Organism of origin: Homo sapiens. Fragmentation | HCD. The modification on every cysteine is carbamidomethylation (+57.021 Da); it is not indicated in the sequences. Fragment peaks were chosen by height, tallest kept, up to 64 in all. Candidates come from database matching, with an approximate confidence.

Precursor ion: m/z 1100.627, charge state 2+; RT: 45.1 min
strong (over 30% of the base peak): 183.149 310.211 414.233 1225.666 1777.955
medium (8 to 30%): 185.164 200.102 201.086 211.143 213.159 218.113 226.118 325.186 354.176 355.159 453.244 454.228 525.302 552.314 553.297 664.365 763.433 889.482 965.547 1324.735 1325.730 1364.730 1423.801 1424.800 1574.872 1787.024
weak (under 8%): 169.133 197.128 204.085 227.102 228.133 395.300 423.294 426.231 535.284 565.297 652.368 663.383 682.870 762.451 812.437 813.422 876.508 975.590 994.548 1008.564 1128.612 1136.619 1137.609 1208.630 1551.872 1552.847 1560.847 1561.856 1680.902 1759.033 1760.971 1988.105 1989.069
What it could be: {"VLPIPQQ(+0.98)VVPYPQRAVPVQA": "85%", "VLPIPQ(+0.98)QVVPYPQRAVPVQA": "15%"}
Localization is not certain.
Mods: deamidation on Q7; Formula: C103H166N26O27; Calculated monoisotopic mass: 2199.2416 Da; Source protein: Beta-casein (CSN2, P05814); Residues the ladder does not order: V1-L2, P12-V16, P17-V18, Q19-A20
Matched peaks under the best match:
- 218.113: y2
- 414.233: y4
- 965.547: y9
- 1128.612: y10
- 1225.666: y11
- 1324.735: y12
- 1423.801: y13
- 1552.847: y14
- 1680.902: y15
- 1777.955: y16
- 889.482: y16^2
- 1988.105: y18
- 994.548: y18^2
- 213.159: b2
- 310.211: b3
- 423.294: b4
- 876.508: b8
- 975.590: b9
- 1787.024: b16
- 200.102: y2-18
- 201.086: y2-17
- 1208.630: y11-17
- 185.164: a2
- 395.300: a4
- 1759.033: a16
- 169.133: internal-VP-28
- 183.149: internal-LP-28
- 197.128: internal-VP
- 211.143: internal-LP
- 226.118: internal-PQ
- 228.133: internal-VQ
- 325.186: internal-PVQ
- 355.159: internal-PQQ(+0.98)
- 454.228: internal-PQQ(+0.98)V
- 553.297: internal-PQQ(+0.98)VV
- 565.297: internal-PIPQQ(+0.98)
- 664.365: internal-PIPQQ(+0.98)V
- 1325.730: y12+i
- 1424.800: y13+i